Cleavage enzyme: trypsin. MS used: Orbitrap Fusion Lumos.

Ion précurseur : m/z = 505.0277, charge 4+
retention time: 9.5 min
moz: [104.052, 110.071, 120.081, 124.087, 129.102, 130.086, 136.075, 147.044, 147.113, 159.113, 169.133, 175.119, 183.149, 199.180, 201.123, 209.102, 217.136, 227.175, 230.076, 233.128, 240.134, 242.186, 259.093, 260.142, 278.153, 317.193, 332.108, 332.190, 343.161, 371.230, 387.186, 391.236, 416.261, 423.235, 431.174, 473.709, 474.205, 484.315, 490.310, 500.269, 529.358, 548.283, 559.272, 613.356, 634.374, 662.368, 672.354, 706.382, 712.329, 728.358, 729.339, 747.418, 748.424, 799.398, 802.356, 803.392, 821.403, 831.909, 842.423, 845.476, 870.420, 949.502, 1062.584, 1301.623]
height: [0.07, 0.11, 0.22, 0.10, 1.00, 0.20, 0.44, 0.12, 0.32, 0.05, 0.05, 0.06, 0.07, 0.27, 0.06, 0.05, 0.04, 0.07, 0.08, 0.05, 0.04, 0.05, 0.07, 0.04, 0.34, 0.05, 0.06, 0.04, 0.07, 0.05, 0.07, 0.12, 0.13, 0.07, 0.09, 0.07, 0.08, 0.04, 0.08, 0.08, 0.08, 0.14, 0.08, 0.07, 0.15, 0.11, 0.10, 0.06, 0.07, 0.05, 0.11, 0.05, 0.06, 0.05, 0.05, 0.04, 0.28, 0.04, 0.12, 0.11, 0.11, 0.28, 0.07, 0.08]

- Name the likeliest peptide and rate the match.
  IIKEEINDIKDTDVIMK
ID confidence: 99%

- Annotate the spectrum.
  104.052 = imm. M | 129.102 = y1-H2O | 130.086 = y1-NH3 | 147.113 = y1 | 169.133 = b3-H2O^2 | 199.180 = a2 | 227.175 = b2 | 260.142 = y2-H2O | 278.153 = y2 | 332.108 = int(DTD) | 343.161 = int(IND) | 371.230 = int(IKE) | 387.186 = int(KEE) | 391.236 = y3 | 431.174 = int(DTDV) | 484.315 = b4 | 490.310 = y4 | 500.269 = int(IKEE) | 613.356 = b5 | 706.382 = y6 | 803.392 = y7-H2O | 821.403 = y7 | 831.909 = y14^2 | 949.502 = y8 | 1062.584 = y9

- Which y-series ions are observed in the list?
  y1, y2, y3, y4, y6, y7, y8, y9 and y14.

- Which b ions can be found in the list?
  b2, b4 and b5.

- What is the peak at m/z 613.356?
  The annotation at m/z 613.356 is b5, which stands for the first 5 residues (IIKEE), charge 1+.